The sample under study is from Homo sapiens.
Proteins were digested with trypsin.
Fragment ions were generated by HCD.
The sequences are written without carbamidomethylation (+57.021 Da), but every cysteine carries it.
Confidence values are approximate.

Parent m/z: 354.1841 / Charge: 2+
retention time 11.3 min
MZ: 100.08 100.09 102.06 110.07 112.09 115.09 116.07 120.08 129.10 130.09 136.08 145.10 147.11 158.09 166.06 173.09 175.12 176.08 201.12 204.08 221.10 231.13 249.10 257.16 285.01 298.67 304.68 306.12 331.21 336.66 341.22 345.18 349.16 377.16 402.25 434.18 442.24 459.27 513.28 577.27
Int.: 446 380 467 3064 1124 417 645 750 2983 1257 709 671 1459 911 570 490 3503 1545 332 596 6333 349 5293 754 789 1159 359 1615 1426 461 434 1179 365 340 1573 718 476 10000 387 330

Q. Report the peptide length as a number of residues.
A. It has 7 residues.

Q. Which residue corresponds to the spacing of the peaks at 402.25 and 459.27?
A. The spacing comes out at 57.02. That corresponds to glycine (G), residue mass 57.02.

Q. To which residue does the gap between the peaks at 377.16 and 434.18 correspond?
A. The spacing of 57.02 matches glycine (G), whose residue mass is 57.02.

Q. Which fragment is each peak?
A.
| m/z | ion |
|---|---|
| 175.12 | y1 |
| 331.21 | y3 |
| 402.25 | y4 |
| 459.27 | y5 |
| 298.67 | y6++ |
| 249.10 | b2 |
| 306.12 | b3 |
| 377.16 | b4 |
| 434.18 | b5 |
| 158.09 | y1-NH3 |
| 257.16 | y2-NH3 |
| 442.24 | y5-NH3 |
| 221.10 | a2 |
| 349.16 | a4 |
| 345.18 | precursor-H2O++ |
| 110.07 | imm(H) |
| 112.09 | imm(R-NH3) |

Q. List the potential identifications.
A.
1) (-17.03)-QHGAGVR - 0.99

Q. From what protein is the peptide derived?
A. Cerebellar degeneration-related protein 2-like (CDR2L, Q86X02), residues 376 to 382.

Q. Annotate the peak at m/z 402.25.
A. m/z 402.25 is y4: the last 4 residues (AGVR), charge 1+.

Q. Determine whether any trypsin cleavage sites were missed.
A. No site was missed.